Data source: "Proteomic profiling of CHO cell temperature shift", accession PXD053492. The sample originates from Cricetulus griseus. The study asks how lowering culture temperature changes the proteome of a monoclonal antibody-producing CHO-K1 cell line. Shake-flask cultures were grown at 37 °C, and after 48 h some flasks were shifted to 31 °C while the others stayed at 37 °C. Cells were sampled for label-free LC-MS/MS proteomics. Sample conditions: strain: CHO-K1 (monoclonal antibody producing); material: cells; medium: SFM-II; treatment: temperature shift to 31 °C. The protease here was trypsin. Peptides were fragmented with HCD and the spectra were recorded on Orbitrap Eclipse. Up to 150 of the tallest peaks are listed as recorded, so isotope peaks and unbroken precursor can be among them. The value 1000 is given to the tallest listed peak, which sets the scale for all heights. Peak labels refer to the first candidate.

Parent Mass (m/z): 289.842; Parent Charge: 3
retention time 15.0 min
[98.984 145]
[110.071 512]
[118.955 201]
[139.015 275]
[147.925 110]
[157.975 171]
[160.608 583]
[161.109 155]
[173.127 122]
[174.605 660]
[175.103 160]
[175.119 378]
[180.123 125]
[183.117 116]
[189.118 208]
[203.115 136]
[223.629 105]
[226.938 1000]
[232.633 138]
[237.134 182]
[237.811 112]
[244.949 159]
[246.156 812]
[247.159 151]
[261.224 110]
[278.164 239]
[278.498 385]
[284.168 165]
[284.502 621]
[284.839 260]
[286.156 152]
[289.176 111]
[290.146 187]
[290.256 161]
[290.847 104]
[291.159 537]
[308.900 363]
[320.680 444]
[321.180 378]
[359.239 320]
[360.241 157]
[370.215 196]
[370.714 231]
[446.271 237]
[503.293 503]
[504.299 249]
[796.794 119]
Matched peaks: 175.119 y1 | 246.156 y2 | 359.239 y3 | 180.123 y3^2 | 446.271 y4 | 503.293 y5 | 320.680 y6^2 | 370.215 y7^2 | 183.117 b3^2 | 174.605 b3-17^2 | 203.115 b4-17^2 | 284.168 precursor-17^3 | 237.134 internal VH | 110.071 imm H | 247.159 y2 iso1 | 321.180 y6^2 iso1 | 360.241 y3 iso1 | 504.299 y5 iso1
First choice: KVHGSLAR
Probability: 99%
Next best: nothing close
Modified residues: none; Chemical formula: C37H66N14O10; Calculated monoisotopic mass: 866.5086 Da; Share of listed intensity explained: 44%; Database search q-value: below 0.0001; Order taken from the database: none